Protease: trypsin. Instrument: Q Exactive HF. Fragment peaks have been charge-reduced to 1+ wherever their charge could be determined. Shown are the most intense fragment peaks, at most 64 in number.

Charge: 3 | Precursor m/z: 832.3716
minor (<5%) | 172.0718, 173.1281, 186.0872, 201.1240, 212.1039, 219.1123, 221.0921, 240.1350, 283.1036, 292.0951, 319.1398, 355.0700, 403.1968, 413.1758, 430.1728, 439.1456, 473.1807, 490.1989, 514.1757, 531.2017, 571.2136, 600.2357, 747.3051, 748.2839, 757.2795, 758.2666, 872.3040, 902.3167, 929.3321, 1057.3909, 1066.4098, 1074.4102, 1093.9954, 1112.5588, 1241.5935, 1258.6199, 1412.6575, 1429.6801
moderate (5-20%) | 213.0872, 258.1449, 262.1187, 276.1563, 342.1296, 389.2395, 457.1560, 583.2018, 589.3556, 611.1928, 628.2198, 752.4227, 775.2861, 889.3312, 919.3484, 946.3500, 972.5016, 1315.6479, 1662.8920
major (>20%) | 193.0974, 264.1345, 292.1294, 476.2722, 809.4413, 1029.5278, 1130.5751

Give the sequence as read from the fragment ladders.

With m/z 832.3716 and charge 3+, the precursor has a neutral mass of 2494.093 Da.

From a start of water plus a proton (19.018), the y ions read from the C-terminal end:
y2 276.1563: +257.1385 = a gap that fits E + K, or R + T (order open)
y3 389.2395: +113.0832 = L/I
y4 476.2722: +87.0327 = S
y5 589.3556: +113.0834 = L/I
y6 752.4227: +163.0671 = Y
y7 809.4413: +57.0186 = G
y8 972.5016: +163.0603 = Y
y9 1029.5278: +57.0262 = G
y10 1130.5751: +101.0473 = T
y11 1258.6199: +128.0448 = Q
y12 1315.6479: +57.0280 = G
y13 1429.6801: +114.0322 = N
MH+ exceeds the last y ion by 1065.42, corresponding to an open gap

Reading the b ions from the N-terminus, with a proton (1.007) as the start:
b1 221.0921: +220.0848 = Y with the terminal +57.02
b2 292.1294: +71.0373 = A
b ion 748.2839: +456.1545 = an open gap
b ion 919.3484: +171.0645 = a gap that fits G + N (order open)
b ion 1066.4098: +147.0614 = F

These steps get as far as (cam)-YA(456.1545 Da)(171.0645 Da)FNGQTGYGYLSL(257.1385 Da), leaving the gaps open. L stands for leucine or isoleucine, which have the same mass.

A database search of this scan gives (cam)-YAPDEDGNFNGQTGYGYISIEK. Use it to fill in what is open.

456.1545 Da is PDED, whose residues add up to 456.149.
171.0645 Da is GN, whose residues add up to 171.064.
257.1385 Da is EK, whose residues add up to 257.138.
Its calculated mass is 2494.092 Da, and the precursor gives 2494.093.

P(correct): 0.85
Peaks accounted for: 276.16 is y2, 389.24 is y3, 476.27 is y4, 589.36 is y5, 752.42 is y6, 809.44 is y7, 972.50 is y8, 1029.53 is y9, 1130.58 is y10, 1258.62 is y11, 1315.65 is y12, 1429.68 is y13, 221.09 is b1, 292.13 is b2, 748.28 is b6, 919.35 is b8, 1066.41 is b9, 258.14 is y2-H2O, 1112.56 is y10-H2O, 1241.59 is y11-NH3, 1412.66 is y13-NH3, 902.32 is b8-NH3, 193.10 is a1, 264.13 is a2, 172.07 is internal GN, 173.13 is internal IS-CO, 186.09 is internal GQ, 201.12 is internal IS, 213.09 is internal PD, 262.12 is internal NF, 319.14 is internal GNF, 342.13 is internal PDE, 457.16 is internal PDED, 514.18 is internal PDEDG, 628.22 is internal PDEDGN